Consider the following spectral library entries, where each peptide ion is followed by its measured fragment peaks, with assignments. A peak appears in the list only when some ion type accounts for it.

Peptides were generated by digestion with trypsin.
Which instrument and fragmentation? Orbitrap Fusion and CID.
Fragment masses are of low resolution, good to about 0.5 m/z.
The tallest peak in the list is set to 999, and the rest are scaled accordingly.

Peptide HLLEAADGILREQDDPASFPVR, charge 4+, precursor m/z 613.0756
371.34 [232] = y3+;
372.27 [49] = y3+ M+1;
387.45 [456] = y7++;
493.30 [30] = b4+;
518.27 [253] = y4+;
519.36 [70] = y4+ M+1;
559.93 [161] = b15+++;
564.27 [54] = b5+;
592.30 [871] = b16+++;
595.31 [99] = b11++;
605.32 [525] = y5+;
606.31 [166] = y5+ M+1;
635.39 [44] = b6+;
644.73 [160] = b18+++;
676.34 [105] = y6+;
677.45 [56] = y6+ M+1;
724.25 [100] = b13++;
750.47 [33] = b7+;
765.62 [184] = y13++;
773.50 [106] = y7+;
774.40 [65] = y7+ M+1;
781.60 [135] = b14++;
807.40 [119] = b8+;
808.39 [42] = b8+ M+1;
839.15 [999] = b15++;
923.23 [165] = b17++
Posterior probability: 99%

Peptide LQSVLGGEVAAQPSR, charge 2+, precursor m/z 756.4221
242.16 [102] = b2+;
311.23 [75] = b3-H2O+;
329.26 [88] = b3+;
359.22 [999] = y3+;
360.22 [243] = y3+ M+1;
410.19 [192] = b4-H2O+;
428.39 [126] = b4+;
470.23 [96] = y4-NH3+;
486.35 [59] = y10++;
487.27 [510] = y4+;
488.34 [89] = y4+ M+1;
513.46 [112] = a5+;
541.40 [103] = b5+;
558.39 [899] = y5+;
559.23 [159] = y5+ M+1;
580.32 [61] = b6-H2O+;
629.46 [563] = y6+;
630.31 [140] = y6+ M+1;
655.31 [137] = b7+;
728.54 [331] = y7+;
729.42 [82] = y7+ M+1;
747.73 [236] = precursor-H2O++;
784.49 [91] = b8+;
857.58 [117] = y8+;
883.51 [210] = b9+;
884.47 [82] = b9+ M+1;
914.44 [408] = y9+;
936.50 [73] = b10-H2O+;
937.45 [95] = b10-NH3+;
971.55 [963] = y10+;
972.59 [303] = y10+ M+1;
1007.50 [104] = b11-H2O+;
1025.60 [392] = b11+;
1026.58 [64] = b11+ M+1;
1084.60 [560] = y11+;
1085.59 [231] = y11+ M+1;
1135.64 [100] = b12-H2O+;
1136.60 [109] = b12-NH3+;
1153.66 [687] = b12+;
1154.62 [332] = b12+ M+1;
1183.81 [145] = y12+;
1270.75 [222] = y13+;
1271.63 [94] = y13+ M+1
Posterior probability: 99%

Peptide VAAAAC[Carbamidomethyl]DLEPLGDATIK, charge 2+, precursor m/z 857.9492
432.13 [91] = y4+;
544.36 [72] = b6+;
604.28 [166] = y6+;
754.30 [58] = b8-H2O+;
772.25 [164] = b8+;
796.45 [62] = y8-H2O+;
814.52 [999] = y8+;
815.58 [591] = y8+ M+1;
883.48 [107] = b9-H2O+;
901.49 [422] = b9+;
902.32 [83] = b9+ M+1;
943.50 [418] = y9+;
980.39 [94] = b10-H2O+;
981.24 [63] = b10-H2O+ M+1;
1111.38 [75] = b11+;
1171.55 [125] = y11+;
1172.44 [93] = y11+ M+1;
1331.81 [188] = y12+;
1402.65 [145] = y13+;
1615.70 [73] = y16+
Posterior probability: 99%